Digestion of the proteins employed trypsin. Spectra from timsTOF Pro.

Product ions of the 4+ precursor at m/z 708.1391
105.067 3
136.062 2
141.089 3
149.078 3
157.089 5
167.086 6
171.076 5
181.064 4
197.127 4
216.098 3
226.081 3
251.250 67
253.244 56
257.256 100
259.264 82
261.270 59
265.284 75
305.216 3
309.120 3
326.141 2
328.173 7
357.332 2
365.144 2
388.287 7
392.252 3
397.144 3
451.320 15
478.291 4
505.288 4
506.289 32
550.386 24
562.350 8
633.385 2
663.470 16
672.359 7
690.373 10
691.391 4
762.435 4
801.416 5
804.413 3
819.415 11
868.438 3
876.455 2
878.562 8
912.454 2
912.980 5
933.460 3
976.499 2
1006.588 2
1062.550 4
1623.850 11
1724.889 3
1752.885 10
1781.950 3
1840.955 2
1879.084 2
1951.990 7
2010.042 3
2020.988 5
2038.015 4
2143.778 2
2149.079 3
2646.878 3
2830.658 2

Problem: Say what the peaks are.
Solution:
| m/z | ion |
|---|---|
| 451.320 | y1 +K(+304.21) |
| 550.386 | y2 +V |
| 663.470 | y3 +L |
| 878.562 | y5 +SQ |
| 392.252 | b1 +(+304.21)-S |
| 506.289 | b2 +N |
| 690.373 | b4 +PS |
| 819.415 | b5 +E |
| 933.460 | b6 +N |
| 1623.850 | b9 +EEK(+304.21) |
| 1752.885 | b10 +E |
| 912.454 | b11++ +A |
| 1951.990 | b12 +Q |
| 976.499 | b12++ |
| 1879.084 | y11-H2O |
| 672.359 | b4-H2O |
| 801.416 | b5-H2O |
| 868.438 | b10-NH3++ |
| 2020.988 | b13-H2O |
| 2149.079 | b14-H2O |
| 478.291 | a2 |
| 1724.889 | a10 |
| 633.385 | int. K(+304.21)EA |
| 691.391 | int. EEK(+304.21) |
| 762.435 | int. EK(+304.21)EA |
| 305.216 | cleaved tag |

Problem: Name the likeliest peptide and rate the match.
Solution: (+304.21)-SNPSENEEK(+304.21)EAQSQLVK(+304.21) (99%)

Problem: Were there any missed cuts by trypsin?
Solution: Count: 1. Location: after K9.

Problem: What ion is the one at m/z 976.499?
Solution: m/z 976.499 is identified as b12++, representing the first 12 residues (SNPSENEEKEAQ), charge 2+.

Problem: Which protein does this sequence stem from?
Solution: DnaJ homolog subfamily C member 3 (Dnajc3, A0A8C2MIN1), residues 134 to 150; the same sequence is also encoded elsewhere (other genes: 1).